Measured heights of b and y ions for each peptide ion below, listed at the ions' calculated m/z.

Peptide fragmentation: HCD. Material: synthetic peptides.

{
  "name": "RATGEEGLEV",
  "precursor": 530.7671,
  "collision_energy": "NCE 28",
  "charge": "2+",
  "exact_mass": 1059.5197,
  "peakList": [[118.09,18.01,"y1"],[247.13,11.00,"y2"],[322.65,4.00,"b6^2"],[329.19,1.00,"b3"],[351.16,12.00,"b7^2"],[407.71,5.00,"b8^2"],[472.23,2.00,"b9^2"],[515.26,9.00,"b5"],[644.30,13.00,"b6"],[701.32,85.99,"b7"],[814.41,100.00,"b8"],[943.45,52.00,"b9"]]
}

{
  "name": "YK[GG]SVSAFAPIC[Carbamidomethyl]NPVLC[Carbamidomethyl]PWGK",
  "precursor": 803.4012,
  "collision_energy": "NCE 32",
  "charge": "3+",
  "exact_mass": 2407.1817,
  "peakList": [[136.07,21.00,"imm Y"],[147.11,12.00,"y1"],[204.13,30.00,"y2"],[390.21,12.00,"y3"],[406.21,14.00,"b2"],[478.75,10.00,"y8^2"],[487.27,100.00,"y4"],[493.24,12.00,"b3"],[533.27,8.00,"b9^2"],[592.31,10.00,"b4"],[647.30,52.00,"y5"],[679.34,12.00,"b5"],[720.86,12.00,"y12^2"],[750.38,49.00,"b6"],[760.38,39.99,"y6"],[859.45,15.00,"y7"],[897.45,32.01,"b7"],[956.50,89.99,"y8"],[968.48,89.99,"b8"],[1070.55,28.00,"y9"],[1230.58,18.99,"y10"]]
}

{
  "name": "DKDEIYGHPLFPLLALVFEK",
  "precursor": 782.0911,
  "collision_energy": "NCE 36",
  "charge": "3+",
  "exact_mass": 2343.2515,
  "peakList": [[147.11,62.99,"y1"],[244.13,40.99,"b2"],[276.16,25.00,"y2"],[359.16,32.01,"b3"],[423.22,68.02,"y3"],[479.72,43.99,"b8^2"],[488.20,18.99,"b4"],[515.32,10.00,"y9^2"],[522.29,38.99,"y4"],[528.24,18.01,"b9^2"],[584.79,18.99,"b10^2"],[601.28,26.00,"b5"],[635.38,23.00,"y5"],[658.32,15.00,"b11^2"],[706.41,35.01,"y6"],[706.85,14.00,"b12^2"],[763.39,40.99,"b13^2"],[819.50,37.99,"y7"],[821.37,24.00,"b7"],[855.45,11.00,"b15^2"],[932.58,14.00,"y8"],[958.43,100.00,"b8"],[1029.63,87.99,"y9"],[1168.56,11.00,"b10"],[1176.70,30.00,"y10"],[1386.84,37.99,"y12"]]
}